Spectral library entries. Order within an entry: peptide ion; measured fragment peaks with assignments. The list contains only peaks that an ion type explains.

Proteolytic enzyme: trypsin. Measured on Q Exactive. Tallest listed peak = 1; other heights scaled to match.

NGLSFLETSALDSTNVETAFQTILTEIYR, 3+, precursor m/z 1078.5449
175.119 = 0.219 <y1>
243.134 = 0.085 <internal LE>
268.129 = 0.081 <b3-NH3>
276.135 = 0.098 <internal FQ>
285.156 = 0.255 <b3>
321.156 = 0.103 <y2-NH3>
326.172 = 0.081 <internal LET-H2O>
338.183 = 0.173 <y2>
344.181 = 0.076 <internal LET>
354.178 = 0.084 <b4-H2O>
451.267 = 0.246 <y3>
501.244 = 0.093 <b5-H2O>
580.310 = 0.351 <y4>
615.316 = 0.091 <b6-NH3>
681.357 = 0.700 <y5>
794.440 = 1.000 <y6>
907.526 = 0.498 <y7>
1002.494 = 0.162 <b10-H2O>
1008.574 = 0.942 <y8>
1119.616 = 0.122 <y9-NH3>
1136.635 = 0.266 <y9>
1283.697 = 0.423 <y10>
1284.710 = 0.450 <y10 isotope>
1354.731 = 0.241 <y11>
1455.786 = 0.265 <y12>
1584.824 = 0.246 <y13>
Conf.: 99%